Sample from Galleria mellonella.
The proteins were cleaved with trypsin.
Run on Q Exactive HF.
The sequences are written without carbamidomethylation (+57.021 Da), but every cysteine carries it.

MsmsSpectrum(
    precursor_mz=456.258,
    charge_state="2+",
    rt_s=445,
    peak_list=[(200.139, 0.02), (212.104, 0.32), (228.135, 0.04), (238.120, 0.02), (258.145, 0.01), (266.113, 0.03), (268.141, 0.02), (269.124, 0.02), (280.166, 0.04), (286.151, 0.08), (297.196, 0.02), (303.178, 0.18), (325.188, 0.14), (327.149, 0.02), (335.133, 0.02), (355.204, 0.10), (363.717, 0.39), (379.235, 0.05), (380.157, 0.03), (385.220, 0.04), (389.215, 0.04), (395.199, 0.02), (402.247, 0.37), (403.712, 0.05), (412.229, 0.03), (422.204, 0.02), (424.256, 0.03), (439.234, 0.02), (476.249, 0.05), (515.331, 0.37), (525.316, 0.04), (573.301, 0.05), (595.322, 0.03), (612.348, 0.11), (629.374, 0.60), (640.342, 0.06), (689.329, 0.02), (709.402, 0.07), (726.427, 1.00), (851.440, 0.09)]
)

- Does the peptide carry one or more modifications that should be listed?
  Nope.

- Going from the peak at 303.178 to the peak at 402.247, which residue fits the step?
  Difference 99.069, in line with valine (V) (residue mass 99.068).

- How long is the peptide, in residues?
  The peptide is 8 residues long.

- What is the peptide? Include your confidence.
  1) ANPNIVQR | 99%

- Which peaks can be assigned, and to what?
  726.427: y6
629.374: y5
363.717: y6^2
402.247: y3
515.331: y4
212.104: int NP
303.178: y2
325.188: int PNI
612.348: y5-NH3
355.204: y6-NH3^2
286.151: y2-NH3
709.402: y6-NH3
228.135: int NI
385.220: y3-NH3
424.256: int PNIV
266.113: b3-NH3
380.157: b4-NH3
412.229: y7-NH3^2
200.139: int NI-CO
439.234: int NPNI

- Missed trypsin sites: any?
  Missed sites: 0.

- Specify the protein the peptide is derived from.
  Hemolin (C7ASJ3), residues 78 to 85; it is shared, with other genes numbering 1.

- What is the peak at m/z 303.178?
  The identity of the m/z 303.178 peak is y2: the last 2 residues (QR), charge 1+.